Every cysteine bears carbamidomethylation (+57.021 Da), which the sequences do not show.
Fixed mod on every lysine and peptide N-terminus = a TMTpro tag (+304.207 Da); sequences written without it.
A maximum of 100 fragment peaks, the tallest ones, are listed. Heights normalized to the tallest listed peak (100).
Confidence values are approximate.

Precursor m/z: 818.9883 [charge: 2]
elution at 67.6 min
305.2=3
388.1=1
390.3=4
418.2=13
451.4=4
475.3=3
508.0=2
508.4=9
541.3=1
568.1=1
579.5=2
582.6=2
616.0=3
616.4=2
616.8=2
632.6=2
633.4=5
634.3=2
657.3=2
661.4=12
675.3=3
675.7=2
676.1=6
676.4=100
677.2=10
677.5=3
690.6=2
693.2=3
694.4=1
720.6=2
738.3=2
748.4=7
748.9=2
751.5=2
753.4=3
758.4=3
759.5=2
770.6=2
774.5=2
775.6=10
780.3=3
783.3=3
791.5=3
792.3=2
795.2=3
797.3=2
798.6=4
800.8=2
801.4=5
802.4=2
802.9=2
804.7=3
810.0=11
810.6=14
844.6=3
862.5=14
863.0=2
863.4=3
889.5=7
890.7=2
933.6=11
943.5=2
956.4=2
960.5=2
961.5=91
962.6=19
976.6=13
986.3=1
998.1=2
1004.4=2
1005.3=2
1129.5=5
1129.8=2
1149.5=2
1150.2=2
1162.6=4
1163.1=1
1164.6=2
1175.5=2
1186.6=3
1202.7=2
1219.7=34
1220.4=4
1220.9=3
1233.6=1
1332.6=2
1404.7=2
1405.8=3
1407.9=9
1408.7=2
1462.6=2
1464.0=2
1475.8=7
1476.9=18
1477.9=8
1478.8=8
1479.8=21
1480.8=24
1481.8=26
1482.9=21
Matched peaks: 451.4 -> y1, 508.4 -> y2, 676.4 -> y4, 775.6 -> y5, 889.5 -> y6, 976.6 -> y7, 1162.6 -> y8, 1219.7 -> y9, 418.2 -> b1, 475.3 -> b2, 661.4 -> b3, 748.4 -> b4, 862.5 -> b5, 961.5 -> b6, 1186.6 -> b9, 758.4 -> y5-NH3, 1202.7 -> y9-NH3, 844.6 -> b5-H2O, 390.3 -> a1, 633.4 -> a3, 933.6 -> a6, 810.0 -> precursor-H2O++, 759.5 -> y5-NH3 isotope, 890.7 -> y6 isotope, 962.6 -> b6 isotope
Plausible peptides:
1. IGWSNVPAGK, 0.99
Modified residues: only the fixed ones | Error: +1.6 ppm | Explained intensity: 55%

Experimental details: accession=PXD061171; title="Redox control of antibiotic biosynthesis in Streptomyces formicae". Sample source (organism): Streptomyces formicae. The protein sample was treated with trypsin for digestion. Mass spectrometer Orbitrap Eclipse, fragmentation CID. Expect fragment mass errors of up to 0.5 m/z.